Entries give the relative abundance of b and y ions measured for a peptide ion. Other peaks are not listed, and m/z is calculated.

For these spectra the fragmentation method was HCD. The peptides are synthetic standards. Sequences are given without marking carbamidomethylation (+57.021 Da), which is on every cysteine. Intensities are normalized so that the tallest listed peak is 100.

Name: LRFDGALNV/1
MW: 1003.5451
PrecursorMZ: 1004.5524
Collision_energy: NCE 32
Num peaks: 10
232.129 3 y2
270.192 7 b2
417.261 3 b3
532.288 100 b4
589.309 4 b5
660.346 4 b6
735.367 2 y7
773.430 6 b7
887.473 12 b8
891.468 2 y8

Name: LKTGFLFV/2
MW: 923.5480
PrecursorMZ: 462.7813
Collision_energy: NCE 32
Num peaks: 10
118.086 94 y1
242.186 24 b2
265.155 100 y2
330.708 2 b6++
343.234 8 b3
378.239 2 y3
547.324 60 b5
660.408 71 b6
807.476 22 b7
811.471 21 y7

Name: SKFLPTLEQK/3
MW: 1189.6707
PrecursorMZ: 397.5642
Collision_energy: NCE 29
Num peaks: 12
147.113 48 y1
216.134 52 b2
259.153 6 y4++
275.171 43 y2
358.203 24 y6++
363.203 44 b3
404.214 36 y3
476.287 100 b4
517.298 72 y4
618.346 58 y5
674.387 8 b6
715.398 20 y6

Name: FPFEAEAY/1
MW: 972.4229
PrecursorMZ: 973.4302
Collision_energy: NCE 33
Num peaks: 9
182.081 7 y1
245.128 100 b2
253.118 7 y2
392.197 25 b3
521.239 63 b4
592.277 26 b5
721.319 33 b6
792.356 16 b7
826.362 10 y7

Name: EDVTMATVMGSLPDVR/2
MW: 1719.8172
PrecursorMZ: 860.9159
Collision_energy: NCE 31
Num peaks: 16
175.119 30 y1
245.077 27 b2
274.187 97 y2
344.145 14 b3
445.193 11 b4
486.267 39 y4
599.351 12 y5
686.383 13 y6
743.405 71 y7
847.387 6 b8
874.445 100 y8
973.514 48 y9
1074.561 80 y10
1145.598 72 y11
1276.639 29 y12
1377.687 17 y13

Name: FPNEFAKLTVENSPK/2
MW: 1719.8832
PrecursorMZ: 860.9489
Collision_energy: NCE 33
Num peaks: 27
147.113 22 y1
244.166 100 y2
245.128 22 b2
331.198 29 y3
359.171 16 b3
445.241 28 y4
488.214 53 b4
574.283 24 y5
617.346 6 y11++
635.282 14 b5
673.352 21 y6
681.867 10 y12++
706.320 16 b6
738.888 15 y13++
739.370 11 b13++
774.399 46 y7
787.415 91 y14++
834.414 12 b7
887.483 57 y8
947.499 11 b8
1015.578 41 y9
1048.546 7 b9
1086.615 50 y10
1147.615 6 b10
1233.684 38 y11
1362.726 15 y12
1476.769 20 y13

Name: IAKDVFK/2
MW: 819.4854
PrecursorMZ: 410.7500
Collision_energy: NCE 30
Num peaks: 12
147.113 30 y1
185.128 24 b2
294.181 28 y2
318.689 16 y5++
354.208 28 y6++
393.250 23 y3
428.250 13 b4
508.277 41 y4
527.319 8 b5
636.372 60 y5
674.387 5 b6
707.409 100 y6

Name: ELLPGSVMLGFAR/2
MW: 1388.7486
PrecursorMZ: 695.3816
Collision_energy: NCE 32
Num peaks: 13
175.119 8 y1
243.134 43 b2
246.156 2 y2
450.246 15 y4
517.776 43 y10++
563.330 13 y5
574.318 7 y11++
694.370 20 y6
793.439 10 y7
880.471 12 y8
937.492 21 y9
1034.545 100 y10
1147.629 7 y11

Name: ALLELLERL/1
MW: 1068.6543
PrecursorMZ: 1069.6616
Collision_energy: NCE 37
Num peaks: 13
185.128 50 b2
288.203 30 y2
298.213 63 b3
417.246 11 y3
427.255 100 b4
530.330 28 y4
540.339 33 b5
643.414 31 y5
653.423 7 b6
772.456 6 y6
782.466 4 b7
885.540 4 y7
938.567 11 b8

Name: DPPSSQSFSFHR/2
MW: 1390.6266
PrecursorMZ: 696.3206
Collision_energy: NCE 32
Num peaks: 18
175.119 21 y1
213.087 20 b2
310.140 9 b3
312.178 8 y2
397.172 5 b4
459.246 3 y3
484.204 1 b5
498.238 3 y8++
541.754 3 y9++
546.278 8 y4
590.281 33 y10++
638.807 100 y11++
693.347 10 y5
780.379 17 y6
908.437 14 y7
995.469 16 y8
1082.501 20 y9
1179.554 54 y10

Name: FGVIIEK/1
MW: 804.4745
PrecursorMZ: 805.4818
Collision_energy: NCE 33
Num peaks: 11
147.113 11 y1
205.097 19 b2
276.155 22 y2
304.166 100 b3
389.239 68 y3
417.250 57 b4
502.324 29 y4
530.334 10 b5
601.392 3 y5
658.413 4 y6
659.376 4 b6

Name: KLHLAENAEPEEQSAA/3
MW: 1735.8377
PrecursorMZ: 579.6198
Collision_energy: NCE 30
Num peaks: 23
161.092 43 y2
242.186 5 b2
248.124 13 y3
346.708 3 b6++
379.245 9 b3
403.730 12 b7++
439.248 43 b8++
492.329 10 b4
503.769 100 b9++
552.296 23 b10++
563.366 8 b5
616.817 69 b11++
681.338 63 b12++
692.409 11 b6
731.321 10 y7
745.368 30 b13++
788.884 23 b14++
806.452 11 b7
824.402 5 b15++
877.489 23 b8
1006.532 100 b9
1232.627 4 b11
1361.670 3 b12